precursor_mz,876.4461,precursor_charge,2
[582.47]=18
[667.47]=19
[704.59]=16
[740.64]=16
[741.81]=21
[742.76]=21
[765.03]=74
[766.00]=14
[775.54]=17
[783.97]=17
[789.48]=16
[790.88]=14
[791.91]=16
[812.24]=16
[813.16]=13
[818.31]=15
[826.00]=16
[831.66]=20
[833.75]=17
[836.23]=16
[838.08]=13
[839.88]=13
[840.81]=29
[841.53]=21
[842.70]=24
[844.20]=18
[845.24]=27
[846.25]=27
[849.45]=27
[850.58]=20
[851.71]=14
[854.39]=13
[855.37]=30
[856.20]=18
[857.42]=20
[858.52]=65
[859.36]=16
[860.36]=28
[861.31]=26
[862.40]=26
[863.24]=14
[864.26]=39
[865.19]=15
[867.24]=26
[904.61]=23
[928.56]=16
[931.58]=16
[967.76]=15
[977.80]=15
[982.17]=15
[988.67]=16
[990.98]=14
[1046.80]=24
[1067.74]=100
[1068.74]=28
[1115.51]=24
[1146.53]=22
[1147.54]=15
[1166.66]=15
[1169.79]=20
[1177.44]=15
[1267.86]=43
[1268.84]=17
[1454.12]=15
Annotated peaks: b8-H2O (667.47), y7 (704.59), y8 (775.54), y9 (904.61), b10 (977.80), y10 (1067.74), y10 13C (1068.74), y11 (1166.66), y12 (1267.86), y12 13C (1268.84)
Proposed peptide: AAGVSVTVYEAENSIGGK (confident)
Chemical formula: C75H122N20O28
Error: +2.2 ppm
Share of listed intensity explained: 21%
Backbone bonds with an ion: 6 of 17
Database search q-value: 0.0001
Measured neutral mass: 1750.878 Da
Stretches of unproven order: A1-V6, E12-K18

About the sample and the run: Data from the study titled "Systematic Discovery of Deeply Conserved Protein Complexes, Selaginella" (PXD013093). Taxon: Selaginella moellendorffii. Recorded for this sample: run type: fraction series; material: green tissue; extract: native protein extract, size exclusion chromatography; fraction: SEC fraction 26. The digestion used trypsin. Instrument = Orbitrap Fusion Lumos. Fragment masses are of low resolution, good to about 0.5 m/z.